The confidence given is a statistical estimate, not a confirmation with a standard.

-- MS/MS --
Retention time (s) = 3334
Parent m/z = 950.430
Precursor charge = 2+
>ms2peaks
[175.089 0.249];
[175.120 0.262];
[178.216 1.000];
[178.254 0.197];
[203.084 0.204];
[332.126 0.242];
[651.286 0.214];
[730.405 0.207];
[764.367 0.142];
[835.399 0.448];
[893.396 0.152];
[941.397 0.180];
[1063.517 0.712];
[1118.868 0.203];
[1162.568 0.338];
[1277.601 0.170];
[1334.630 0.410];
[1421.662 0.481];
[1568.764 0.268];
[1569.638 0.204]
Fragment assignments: 175.120 -> y1 +R; 651.286 -> y5; 764.367 -> y6 +L; 835.399 -> y7 +A; 1063.517 -> y9 +ID; 1162.568 -> y10 +V; 1277.601 -> y11 +D; 1334.630 -> y12 +G; 1421.662 -> y13 +S; 203.084 -> b2 +AM; 332.126 -> b3 +E; 175.089 -> a2
Peptide candidates:
1. AMEFSGDVIDALSMEER 0.99
Modifications: none
Formula: C79H126N20O30S2
Explained intensity: 62%
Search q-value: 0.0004
Source protein: Uncharacterized protein (I4F81_005985, A0ACC3BZZ0)
Position in protein: 274-290
Measured neutral mass: 1898.845 Da

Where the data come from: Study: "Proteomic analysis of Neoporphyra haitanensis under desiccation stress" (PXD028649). Organism: Pyropia haitanensis. Freeze-dried thalli lysed in SDT buffer, acetone-precipitated, trypsin-digested, desalted; peptides fractionated and analysed by nano-LC (Easy-nLC 1200, PepMap C18) MS/MS on an Orbitrap Fusion Lumos; label-free quantification. Experimental condition: material: thalli; treatment: hydrated (control). Proteins were digested with trypsin. Instrument used: Orbitrap Fusion Lumos. Fragmentation used: HCD.